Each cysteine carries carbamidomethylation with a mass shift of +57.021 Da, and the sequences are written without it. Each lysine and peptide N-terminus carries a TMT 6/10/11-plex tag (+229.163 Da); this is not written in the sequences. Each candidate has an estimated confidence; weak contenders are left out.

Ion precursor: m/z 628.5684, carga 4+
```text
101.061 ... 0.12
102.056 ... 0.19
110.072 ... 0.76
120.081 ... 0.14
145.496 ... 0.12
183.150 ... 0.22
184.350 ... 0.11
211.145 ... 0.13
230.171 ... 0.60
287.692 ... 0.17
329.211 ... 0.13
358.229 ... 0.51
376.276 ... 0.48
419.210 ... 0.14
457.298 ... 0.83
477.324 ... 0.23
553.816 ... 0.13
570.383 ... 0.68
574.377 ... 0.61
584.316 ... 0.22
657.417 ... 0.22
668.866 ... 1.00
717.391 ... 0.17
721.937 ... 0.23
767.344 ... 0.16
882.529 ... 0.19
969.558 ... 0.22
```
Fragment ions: 376.28 -> y(1) +K; 477.32 -> y(2) +T; 574.38 -> y(3) +P; 287.69 -> y(3)^2; 358.23 -> b(1) +Q; 457.30 -> b(2) +V; 570.38 -> b(3) +L; 882.53 -> b(7); 969.56 -> b(8) +S; 553.82 -> b(9)^2 +H; 657.42 -> y(4)-H3PO4; 329.21 -> y(4)-H3PO4^2; 668.87 -> b(11)-H3PO4^2; 717.39 -> b(12)-H3PO4^2; 183.15 -> LP-CO internal; 211.15 -> LP internal; 110.07 -> imm(H); 120.08 -> imm(F); 230.17 -> intact tag
Possible peptides:
- QVLPSGASHFT(ph)PPQT(ph)PTK [0.98]
Modifications: phosphorylation on T11 and phosphorylation on T15
Molecular formula: C101[13C]8H175N25[15N]2O36P2
Precursor mass error: +2.7 ppm
Source protein: Caskin-1 (Caskin1, Q6P9K8)
Position in protein: 769-786
Neutral mass: 2510.244 Da

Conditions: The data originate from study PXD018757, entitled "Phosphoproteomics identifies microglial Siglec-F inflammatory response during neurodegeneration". The sample was prepared from Mus musculus. Conditions of this sample: method: TMT labelled, phosphopeptide enrichment, LC-MS/MS. Proteolytic enzyme: trypsin. Spectra were acquired by HCD fragmentation.